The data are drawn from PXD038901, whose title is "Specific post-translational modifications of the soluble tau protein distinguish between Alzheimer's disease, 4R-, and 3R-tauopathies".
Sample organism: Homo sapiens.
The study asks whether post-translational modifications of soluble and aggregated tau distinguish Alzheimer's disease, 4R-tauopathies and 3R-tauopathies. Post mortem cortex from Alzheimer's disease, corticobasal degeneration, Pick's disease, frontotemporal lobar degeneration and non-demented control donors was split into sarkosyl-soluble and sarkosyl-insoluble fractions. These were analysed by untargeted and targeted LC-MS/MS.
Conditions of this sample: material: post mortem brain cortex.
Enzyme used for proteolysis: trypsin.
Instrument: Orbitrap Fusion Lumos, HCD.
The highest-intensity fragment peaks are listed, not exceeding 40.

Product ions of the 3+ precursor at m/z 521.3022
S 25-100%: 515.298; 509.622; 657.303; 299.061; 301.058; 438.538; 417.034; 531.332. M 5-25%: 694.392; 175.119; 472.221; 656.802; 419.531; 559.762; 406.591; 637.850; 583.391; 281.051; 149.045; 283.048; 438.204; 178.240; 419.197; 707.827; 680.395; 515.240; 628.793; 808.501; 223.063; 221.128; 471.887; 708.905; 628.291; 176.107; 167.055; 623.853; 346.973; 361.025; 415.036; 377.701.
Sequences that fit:
1) QSERPRPQPVVLR [0.90]
Mods: none
Molecular formula: C67H116N24O19
Bonds covered: 6 of 12
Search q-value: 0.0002
Source protein: Ras/Rap GTPase-activating protein SynGAP (SYNGAP1, Q96PV0)
Residues: 737-749
Neutral mass: 1560.885 Da
Stretches of unproven order: Q1-E3, P5-R6, P7-Q8, P9-V11
Fragment assignments: 175.119 [y(1)], 377.701 [b(6)++], 406.591 [y(10)+++], 515.298 [prec-H2O+++], 531.332 [y(9)++], 583.391 [y(5)], 637.850 [b(11)++], 694.392 [b(12)++], 708.905 [y(12)-NH3++], 808.501 [y(7)]